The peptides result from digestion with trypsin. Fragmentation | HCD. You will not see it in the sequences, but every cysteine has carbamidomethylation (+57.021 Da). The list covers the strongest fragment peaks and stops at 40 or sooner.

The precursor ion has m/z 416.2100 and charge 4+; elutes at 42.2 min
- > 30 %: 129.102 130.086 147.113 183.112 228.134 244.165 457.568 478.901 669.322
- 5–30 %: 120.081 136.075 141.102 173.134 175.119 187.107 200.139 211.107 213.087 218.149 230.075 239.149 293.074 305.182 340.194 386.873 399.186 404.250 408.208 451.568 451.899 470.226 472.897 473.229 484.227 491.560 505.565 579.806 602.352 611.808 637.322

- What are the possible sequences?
  INPDEREEM(ox)KVSAK
Assignment confidence: very strong, 99%

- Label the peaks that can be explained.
  129.102: y1-H2O, 130.086: y1-NH3, 147.113: y1, 200.139: a2, 211.107: b2-NH3, 218.149: y2, 228.134: b2, 305.182: y3, 340.194: y6²⁺, 404.250: y4, 408.208: y10³⁺, 478.901: y12³⁺, 579.806: y10-CH4SO²⁺, 611.808: y10²⁺, 637.322: y11-CH4SO²⁺, 669.322: y11²⁺

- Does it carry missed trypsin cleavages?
  2 left uncut: after R6 and K10.